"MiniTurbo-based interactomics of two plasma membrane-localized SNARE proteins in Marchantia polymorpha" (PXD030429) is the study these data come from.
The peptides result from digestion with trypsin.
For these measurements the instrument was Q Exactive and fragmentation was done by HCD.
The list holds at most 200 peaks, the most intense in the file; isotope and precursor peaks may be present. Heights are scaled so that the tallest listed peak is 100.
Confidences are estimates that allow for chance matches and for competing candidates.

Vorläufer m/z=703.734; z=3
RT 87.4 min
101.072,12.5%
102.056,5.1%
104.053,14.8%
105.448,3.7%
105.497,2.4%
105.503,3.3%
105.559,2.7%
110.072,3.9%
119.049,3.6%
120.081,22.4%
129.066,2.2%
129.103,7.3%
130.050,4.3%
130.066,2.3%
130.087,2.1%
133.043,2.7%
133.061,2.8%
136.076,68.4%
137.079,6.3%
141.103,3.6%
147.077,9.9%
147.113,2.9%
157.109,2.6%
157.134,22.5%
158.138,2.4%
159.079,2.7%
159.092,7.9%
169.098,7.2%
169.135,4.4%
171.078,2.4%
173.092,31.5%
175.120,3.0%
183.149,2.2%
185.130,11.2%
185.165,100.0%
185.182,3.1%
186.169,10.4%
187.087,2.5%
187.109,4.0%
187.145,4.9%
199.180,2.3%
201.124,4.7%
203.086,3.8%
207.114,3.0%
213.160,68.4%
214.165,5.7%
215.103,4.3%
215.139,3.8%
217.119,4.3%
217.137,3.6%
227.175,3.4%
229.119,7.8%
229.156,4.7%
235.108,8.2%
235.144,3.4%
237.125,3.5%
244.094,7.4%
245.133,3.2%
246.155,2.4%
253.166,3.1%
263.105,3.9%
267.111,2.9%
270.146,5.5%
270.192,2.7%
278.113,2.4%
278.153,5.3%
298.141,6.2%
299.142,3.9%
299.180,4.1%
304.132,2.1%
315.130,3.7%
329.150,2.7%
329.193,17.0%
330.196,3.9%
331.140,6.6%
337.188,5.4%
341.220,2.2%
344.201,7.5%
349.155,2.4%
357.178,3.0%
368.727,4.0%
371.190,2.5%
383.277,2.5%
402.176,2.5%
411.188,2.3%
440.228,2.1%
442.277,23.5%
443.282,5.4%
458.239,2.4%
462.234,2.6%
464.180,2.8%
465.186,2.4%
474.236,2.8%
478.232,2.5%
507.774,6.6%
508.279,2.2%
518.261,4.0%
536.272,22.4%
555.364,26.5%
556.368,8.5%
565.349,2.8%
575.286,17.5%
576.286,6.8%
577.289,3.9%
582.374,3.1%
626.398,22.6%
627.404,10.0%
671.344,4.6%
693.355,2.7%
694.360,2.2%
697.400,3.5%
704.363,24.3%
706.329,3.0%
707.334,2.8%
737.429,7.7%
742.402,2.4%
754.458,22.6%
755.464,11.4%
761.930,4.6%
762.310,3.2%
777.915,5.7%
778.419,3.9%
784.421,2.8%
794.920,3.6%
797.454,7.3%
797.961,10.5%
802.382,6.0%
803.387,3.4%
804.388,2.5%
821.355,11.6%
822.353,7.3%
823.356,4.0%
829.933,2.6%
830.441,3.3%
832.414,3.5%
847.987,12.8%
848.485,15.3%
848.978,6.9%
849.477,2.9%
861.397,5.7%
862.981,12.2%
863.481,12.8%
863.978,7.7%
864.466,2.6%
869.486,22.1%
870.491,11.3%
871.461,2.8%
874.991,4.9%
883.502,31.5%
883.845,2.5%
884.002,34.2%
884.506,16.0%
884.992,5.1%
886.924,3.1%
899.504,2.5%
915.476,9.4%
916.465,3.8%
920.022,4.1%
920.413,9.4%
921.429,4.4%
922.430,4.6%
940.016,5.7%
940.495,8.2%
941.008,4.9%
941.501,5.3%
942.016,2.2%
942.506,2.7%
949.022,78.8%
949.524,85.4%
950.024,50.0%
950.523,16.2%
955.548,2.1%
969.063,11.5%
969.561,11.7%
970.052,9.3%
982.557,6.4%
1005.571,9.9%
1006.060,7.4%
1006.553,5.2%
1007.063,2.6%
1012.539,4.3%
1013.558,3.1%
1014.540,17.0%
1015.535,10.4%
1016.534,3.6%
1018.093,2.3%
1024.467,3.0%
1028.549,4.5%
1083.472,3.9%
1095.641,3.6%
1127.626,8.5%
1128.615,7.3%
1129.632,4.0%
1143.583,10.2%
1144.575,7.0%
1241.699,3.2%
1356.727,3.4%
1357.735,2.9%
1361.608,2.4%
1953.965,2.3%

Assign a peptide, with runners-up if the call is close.
VLMATNRIDILDQALLRPG
Assignment confidence: very high

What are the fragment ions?
101.072	Imm-Q
104.053	Imm-M
157.134	internal-AL-CO
158.138	internal-AL-CO isotope
173.092	y2
185.130	internal-AL
185.165	a2
186.169	a2 isotope
199.180	internal-IL-CO
201.124	internal-ID-CO
203.086	internal-MA
213.160	b2
214.165	b2 isotope
217.137	internal-LM-CO
227.175	internal-IL
229.119	internal-ID
244.094	internal-DQ
245.133	internal-LM
270.192	internal-RI
304.132	internal-MAT
315.130	internal-DQA
329.193	y3
330.196	y3 isotope
344.201	b3
357.178	internal-LDQ
383.277	internal-LLR
442.277	y4
443.282	y4 isotope
507.774	b9^2
508.279	b9^2 isotope
555.364	y5
556.368	y5 isotope
626.398	y6
627.404	y6 isotope
737.429	y7-NH3
742.402	b13^2
754.458	y7
755.464	y7 isotope
777.915	b14^2
778.419	b14^2 isotope
797.454	y14^2
797.961	y14^2 isotope
847.987	y15^2
848.485	y15^2 isotope
869.486	y8
870.491	y8 isotope
874.991	y16-NH3^2
883.502	y16^2
884.002	y16^2 isotope
884.506	y16^2 2nd isotope
899.504	b8
940.016	y17-H2O^2
949.022	y17^2
949.524	y17^2 isotope
950.024	y17^2 2nd isotope
950.523	y17^2 3rd isotope
969.063	b17^2
969.561	b17^2 isotope
1005.571	y18^2
1014.540	b9
1015.535	b9 isotope
1016.534	b9 2nd isotope
1095.641	y10
1127.626	b10

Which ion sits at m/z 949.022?
Ion y17^2 is the peak at m/z 949.022: the last 17 residues (MATNRIDILDQALLRPG), charge 2+.

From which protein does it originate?
AAA+ ATPase domain-containing protein (AXG93_1923s1250, A0A176VCD4), residues 424 to 442 (not unique: other genes encoding it, 1).